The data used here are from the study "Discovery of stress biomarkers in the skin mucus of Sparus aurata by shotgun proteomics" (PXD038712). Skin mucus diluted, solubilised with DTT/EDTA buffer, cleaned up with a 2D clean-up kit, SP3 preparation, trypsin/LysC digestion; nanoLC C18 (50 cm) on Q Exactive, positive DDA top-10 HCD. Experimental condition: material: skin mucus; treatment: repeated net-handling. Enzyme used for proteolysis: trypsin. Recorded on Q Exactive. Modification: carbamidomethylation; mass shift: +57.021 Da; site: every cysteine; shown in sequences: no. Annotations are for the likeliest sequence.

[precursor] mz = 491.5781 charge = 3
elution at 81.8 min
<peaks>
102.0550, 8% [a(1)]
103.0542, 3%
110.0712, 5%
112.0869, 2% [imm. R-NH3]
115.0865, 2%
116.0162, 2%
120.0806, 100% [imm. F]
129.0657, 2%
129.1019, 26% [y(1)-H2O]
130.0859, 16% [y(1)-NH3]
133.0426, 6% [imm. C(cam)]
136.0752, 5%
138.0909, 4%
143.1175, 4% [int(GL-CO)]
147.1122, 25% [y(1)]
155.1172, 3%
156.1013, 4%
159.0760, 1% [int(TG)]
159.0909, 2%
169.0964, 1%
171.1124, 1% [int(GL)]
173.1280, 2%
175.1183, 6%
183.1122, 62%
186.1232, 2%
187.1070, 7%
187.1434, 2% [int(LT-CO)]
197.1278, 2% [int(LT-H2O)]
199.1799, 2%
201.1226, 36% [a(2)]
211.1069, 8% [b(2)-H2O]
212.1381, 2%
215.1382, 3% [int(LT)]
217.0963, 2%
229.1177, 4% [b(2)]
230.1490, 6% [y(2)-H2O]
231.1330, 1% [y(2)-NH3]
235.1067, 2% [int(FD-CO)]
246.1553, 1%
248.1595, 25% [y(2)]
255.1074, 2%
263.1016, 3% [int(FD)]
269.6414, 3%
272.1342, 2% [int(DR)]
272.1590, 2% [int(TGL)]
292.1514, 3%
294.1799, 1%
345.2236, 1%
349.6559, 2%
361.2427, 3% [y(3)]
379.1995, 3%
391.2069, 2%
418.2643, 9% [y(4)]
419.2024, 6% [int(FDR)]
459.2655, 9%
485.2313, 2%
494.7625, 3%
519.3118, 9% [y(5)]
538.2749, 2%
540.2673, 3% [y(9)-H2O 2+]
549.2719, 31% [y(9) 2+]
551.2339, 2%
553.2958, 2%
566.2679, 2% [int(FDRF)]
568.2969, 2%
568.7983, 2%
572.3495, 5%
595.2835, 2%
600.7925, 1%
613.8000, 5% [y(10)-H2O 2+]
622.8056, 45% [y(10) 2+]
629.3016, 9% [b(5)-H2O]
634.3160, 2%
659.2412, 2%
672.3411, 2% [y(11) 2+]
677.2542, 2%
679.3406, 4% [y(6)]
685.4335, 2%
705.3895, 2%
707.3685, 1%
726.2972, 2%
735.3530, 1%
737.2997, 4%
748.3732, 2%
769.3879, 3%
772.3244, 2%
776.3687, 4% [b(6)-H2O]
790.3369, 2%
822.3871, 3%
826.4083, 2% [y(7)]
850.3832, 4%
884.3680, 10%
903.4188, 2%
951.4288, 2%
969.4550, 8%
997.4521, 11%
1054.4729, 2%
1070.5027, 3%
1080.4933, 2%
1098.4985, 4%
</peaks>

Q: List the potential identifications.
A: EVFDRFCTGLTK (confidence 99%)